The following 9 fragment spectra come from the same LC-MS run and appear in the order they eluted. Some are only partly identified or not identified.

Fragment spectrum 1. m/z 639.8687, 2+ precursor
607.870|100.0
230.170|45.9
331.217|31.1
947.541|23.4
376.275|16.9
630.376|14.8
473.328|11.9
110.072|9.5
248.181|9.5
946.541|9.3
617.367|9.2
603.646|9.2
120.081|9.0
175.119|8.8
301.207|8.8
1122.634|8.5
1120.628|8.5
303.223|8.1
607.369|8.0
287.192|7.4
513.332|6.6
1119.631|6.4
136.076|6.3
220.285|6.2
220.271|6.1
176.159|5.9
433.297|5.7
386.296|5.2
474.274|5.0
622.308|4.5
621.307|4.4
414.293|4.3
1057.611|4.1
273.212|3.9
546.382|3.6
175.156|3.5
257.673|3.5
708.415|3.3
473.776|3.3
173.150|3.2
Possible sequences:
#1 (tmt)-AIM(ox)NMPK(tmt) (speculative)
#2 (tmt)-AIMNM(ox)PK(tmt) (speculative)
Assignments (first sequence):
  607.870 precursor-CH4SO^2+
  230.170 cleaved tag
  376.275 y1
  473.328 y2
  301.207 b1
  386.296 a2
  414.293 b2
  273.212 a1

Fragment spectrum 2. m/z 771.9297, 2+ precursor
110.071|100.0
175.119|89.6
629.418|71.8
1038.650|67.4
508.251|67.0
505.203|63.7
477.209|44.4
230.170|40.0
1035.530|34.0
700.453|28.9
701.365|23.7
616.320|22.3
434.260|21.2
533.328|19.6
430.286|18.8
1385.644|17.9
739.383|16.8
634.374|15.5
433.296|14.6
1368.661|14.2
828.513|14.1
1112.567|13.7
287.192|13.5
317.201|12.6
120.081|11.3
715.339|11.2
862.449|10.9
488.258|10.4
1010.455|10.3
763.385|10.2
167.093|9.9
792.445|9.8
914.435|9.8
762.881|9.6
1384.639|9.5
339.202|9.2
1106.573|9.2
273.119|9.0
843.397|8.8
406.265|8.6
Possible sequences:
#1 (tmt)-SIPIIEGDQANR selected as M+1 (fair)
Assignments:
  175.119 y1
  230.170 cleaved tag
  430.286 b2
  1112.567 y10
  317.201 b1
  488.258 y4

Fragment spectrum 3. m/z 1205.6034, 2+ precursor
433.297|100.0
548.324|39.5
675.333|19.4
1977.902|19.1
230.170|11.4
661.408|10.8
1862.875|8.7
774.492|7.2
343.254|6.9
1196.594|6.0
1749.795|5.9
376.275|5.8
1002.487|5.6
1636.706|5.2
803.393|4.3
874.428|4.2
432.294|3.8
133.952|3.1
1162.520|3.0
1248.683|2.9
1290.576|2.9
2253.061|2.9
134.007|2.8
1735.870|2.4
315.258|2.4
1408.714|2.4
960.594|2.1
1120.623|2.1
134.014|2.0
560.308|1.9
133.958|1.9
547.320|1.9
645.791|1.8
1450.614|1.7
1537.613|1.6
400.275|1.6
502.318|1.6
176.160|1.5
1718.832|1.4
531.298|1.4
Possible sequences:
#1 (tmt)-IGC(cam)DQAQC(cam)GAC(cam)SVIIN(deam)GK(tmt) (firm)
Molecular formula: C93[13C]8H170N26[15N]2O33S3
Calculated monoisotopic mass: 2409.1856 Da
Cleavages seen: 15 of 17
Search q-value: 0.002
Assignments:
  433.297 y2
  548.324 y3
  675.333 b4
  1977.902 b16
  230.170 cleaved tag
  661.408 y4
  1862.875 b15
  774.492 y5
  343.254 b1
  1196.594 precursor-H2O^2+
  1749.795 b14
  376.275 y1
  1002.487 b7
  1636.706 b13
  803.393 b5
  874.428 b6
  1162.520 b8
  1248.683 y10
  1290.576 b10
  1735.870 y14
  315.258 a1
  1408.714 y11
  960.594 y7
  1120.623 y8
  560.308 b3
  1450.614 b11
  400.275 b2
  1718.832 y14-NH3
  531.298 y3-NH3

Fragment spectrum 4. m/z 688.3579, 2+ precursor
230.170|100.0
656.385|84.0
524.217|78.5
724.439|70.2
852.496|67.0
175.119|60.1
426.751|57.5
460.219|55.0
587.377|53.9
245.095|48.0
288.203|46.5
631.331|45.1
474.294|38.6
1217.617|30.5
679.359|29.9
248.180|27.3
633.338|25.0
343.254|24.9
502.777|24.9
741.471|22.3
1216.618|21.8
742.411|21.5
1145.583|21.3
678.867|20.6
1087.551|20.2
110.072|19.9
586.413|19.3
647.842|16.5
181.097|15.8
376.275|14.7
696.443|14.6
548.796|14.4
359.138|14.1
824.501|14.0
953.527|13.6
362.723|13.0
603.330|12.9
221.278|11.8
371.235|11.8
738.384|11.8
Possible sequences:
#1 (tmt)-IMIHQPM(ox)GGF (firm)
Molecular formula: C59[13C]4H99N14[15N]O15S2
Calculated monoisotopic mass: 1374.6991 Da
Cleavages seen: 6 of 9
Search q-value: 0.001
Taxon: Oceanidesulfovibrio marinus
Cleavage: one end was not made by the enzyme
Assignments:
  230.170 cleaved tag
  524.217 y5
  724.439 b4
  852.496 b5
  426.751 b5^2+
  460.219 y5-CH4SO
  587.377 b3
  474.294 b2
  343.254 b1
  110.072 imm H
  696.443 a4
  548.796 b7^2+
  359.138 int PM(ox)GG
  824.501 a5

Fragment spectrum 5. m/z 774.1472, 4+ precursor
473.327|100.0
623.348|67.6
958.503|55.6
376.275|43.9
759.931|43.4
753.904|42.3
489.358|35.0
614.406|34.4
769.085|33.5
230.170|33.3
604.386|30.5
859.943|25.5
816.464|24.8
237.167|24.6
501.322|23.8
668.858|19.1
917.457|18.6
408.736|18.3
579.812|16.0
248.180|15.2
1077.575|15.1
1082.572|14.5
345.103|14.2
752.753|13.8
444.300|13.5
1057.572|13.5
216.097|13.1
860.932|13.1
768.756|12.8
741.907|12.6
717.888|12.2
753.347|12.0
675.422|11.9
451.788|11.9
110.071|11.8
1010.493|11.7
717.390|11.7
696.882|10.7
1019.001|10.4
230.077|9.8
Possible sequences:
#1 (tmt)-TIGINDDVTNTSLDYDHSLDTTPK(tmt) (good)
Molecular formula: C127[13C]8H215N31[15N]2O49
Calculated monoisotopic mass: 3092.5555 Da
Cleavages seen: 9 of 23
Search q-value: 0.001
Taxon: Oceanidesulfovibrio marinus
Cleavage: one end was not made by the enzyme
Assignments:
  473.327 y2
  958.503 b7
  376.275 y1
  614.406 b4
  230.170 cleaved tag
  237.167 y2^2+
  501.322 b3
  345.103 int NDD
  444.300 b2
  1057.572 b8
  860.932 y13^2+
  675.422 y4
  110.071 imm H
  1010.493 y16-NH3^2+
  1019.001 y16^2+

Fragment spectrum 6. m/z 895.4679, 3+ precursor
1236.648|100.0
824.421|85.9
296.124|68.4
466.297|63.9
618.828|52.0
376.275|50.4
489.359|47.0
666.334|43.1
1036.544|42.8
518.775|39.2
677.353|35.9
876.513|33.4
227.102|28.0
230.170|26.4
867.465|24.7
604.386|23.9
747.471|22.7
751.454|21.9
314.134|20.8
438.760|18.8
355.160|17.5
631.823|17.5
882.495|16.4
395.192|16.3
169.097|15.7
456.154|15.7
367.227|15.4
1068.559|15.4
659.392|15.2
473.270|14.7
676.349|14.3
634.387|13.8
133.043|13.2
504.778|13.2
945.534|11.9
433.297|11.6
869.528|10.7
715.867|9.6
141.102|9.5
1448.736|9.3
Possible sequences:
#1 (tmt)-HVPAIEC(cam)PESVPAGEMFDIK(tmt) (fair)
Assignments:
  1236.648 y9
  296.124 int PES-H2O
  466.297 b2
  618.828 y9^2+
  376.275 y1
  489.359 y2
  666.334 b10-H2O^2+
  1036.544 b7
  518.775 b7^2+
  876.513 b6
  227.102 int PE
  230.170 cleaved tag
  604.386 y3
  747.471 b5
  751.454 y4
  314.134 int PES
  438.760 b6^2+
  355.160 int PAGE
  631.823 b9^2+
  882.495 y5
  169.097 int PA
  367.227 b1
  1068.559 y7
  634.387 b4
  133.043 imm C(cam)
  715.867 b11-H2O^2+
  141.102 int PA-CO
  1448.736 b11

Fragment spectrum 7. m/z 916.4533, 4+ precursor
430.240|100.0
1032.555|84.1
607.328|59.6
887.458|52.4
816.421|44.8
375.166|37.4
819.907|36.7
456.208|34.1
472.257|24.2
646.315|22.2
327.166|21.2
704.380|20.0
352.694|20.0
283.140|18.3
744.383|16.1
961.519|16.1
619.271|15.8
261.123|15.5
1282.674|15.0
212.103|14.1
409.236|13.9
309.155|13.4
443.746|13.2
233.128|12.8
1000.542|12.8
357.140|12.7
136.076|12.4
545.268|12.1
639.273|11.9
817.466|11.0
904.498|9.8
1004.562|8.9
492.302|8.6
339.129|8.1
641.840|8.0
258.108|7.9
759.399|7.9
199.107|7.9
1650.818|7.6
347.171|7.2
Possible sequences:
#1 (tmt)-YVDPLSGAPTQEYPYNPN(deam)GSPNAIAGLTDPTGR (good)
Molecular formula: C159[13C]4H245N40[15N]O55
Calculated monoisotopic mass: 3661.7739 Da
Cleavages seen: 17 of 32
Assignments:
  430.240 y4
  1032.555 b8
  607.328 b3
  887.458 y9
  816.421 y8
  375.166 int PYN
  819.907 y17^2+
  456.208 int PTQE
  646.315 y6
  327.166 int PTQ
  704.380 b4
  283.140 int PNA
  961.519 b7
  619.271 int PTQEY
  261.123 int YP
  1282.674 y13
  212.103 int NP
  309.155 int PTQ-H2O
  233.128 int YP-CO
  1000.542 y10
  357.140 int PN(deam)GS
  136.076 imm Y
  545.268 y5
  817.466 b5
  904.498 b6
  1004.562 a8
  492.302 b2
  641.840 y13^2+
  258.108 int QE
  759.399 y7
  199.107 int PT
  1650.818 b13

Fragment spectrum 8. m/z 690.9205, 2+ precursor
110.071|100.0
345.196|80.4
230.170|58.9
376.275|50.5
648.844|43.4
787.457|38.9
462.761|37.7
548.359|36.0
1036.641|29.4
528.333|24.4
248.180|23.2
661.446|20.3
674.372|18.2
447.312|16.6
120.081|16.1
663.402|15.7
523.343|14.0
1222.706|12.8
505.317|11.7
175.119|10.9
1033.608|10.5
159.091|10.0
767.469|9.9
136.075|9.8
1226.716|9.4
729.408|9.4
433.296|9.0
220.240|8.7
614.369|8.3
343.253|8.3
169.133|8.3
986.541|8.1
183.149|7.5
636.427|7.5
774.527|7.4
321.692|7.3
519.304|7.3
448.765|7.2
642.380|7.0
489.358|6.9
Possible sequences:
#1 (tmt)-N(deam)GLVMIFK(tmt) (firm)
Molecular formula: C59[13C]8H111N11[15N]2O15S
Calculated monoisotopic mass: 1379.8252 Da
Cleavages seen: 5 of 7
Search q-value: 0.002
Taxon: Oceanidesulfovibrio marinus
Assignments:
  345.196 b1
  230.170 cleaved tag
  376.275 y1
  1036.641 y7
  120.081 imm F
  523.343 y2
  767.469 y4
  614.369 b4
  636.427 y3

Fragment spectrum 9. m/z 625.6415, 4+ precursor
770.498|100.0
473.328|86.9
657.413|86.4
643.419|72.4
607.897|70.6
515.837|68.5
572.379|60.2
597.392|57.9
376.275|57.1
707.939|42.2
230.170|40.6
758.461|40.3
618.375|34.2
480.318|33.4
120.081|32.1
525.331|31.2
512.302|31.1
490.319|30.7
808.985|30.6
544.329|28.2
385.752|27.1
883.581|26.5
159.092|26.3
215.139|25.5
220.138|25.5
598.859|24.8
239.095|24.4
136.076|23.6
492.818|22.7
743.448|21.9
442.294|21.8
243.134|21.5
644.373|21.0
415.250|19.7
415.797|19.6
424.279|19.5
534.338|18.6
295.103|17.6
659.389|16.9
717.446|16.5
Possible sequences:
#1 (tmt)-SVAGLLLTTEAAIAEK(tmt)PK(tmt) (firm)
Molecular formula: C105[13C]12H202N23[15N]3O32
Calculated monoisotopic mass: 2498.5292 Da
Cleavages seen: 14 of 17
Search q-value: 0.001
Taxon: Oceanidesulfovibrio marinus
Cleavage: one end was not made by the enzyme
Assignments:
  770.498 b6
  473.328 y2
  657.413 b5
  643.419 y8^2+
  607.897 y7^2+
  515.837 y5^2+
  572.379 y6^2+
  376.275 y1
  707.939 y9^2+
  230.170 cleaved tag
  758.461 y10^2+
  480.318 y4^2+
  808.985 y11^2+
  544.329 b4
  883.581 b7
  215.139 int LT
  415.797 y3^2+

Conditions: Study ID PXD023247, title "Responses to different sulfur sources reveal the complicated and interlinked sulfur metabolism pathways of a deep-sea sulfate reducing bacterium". In terms of species, the sample is from Oceanidesulfovibrio marinus. Experimental condition: run type: fraction series; strain: CS1; material: cells. Protein digestion was performed with trypsin. Fragmentation was carried out by HCD, with Q Exactive Plus as the instrument.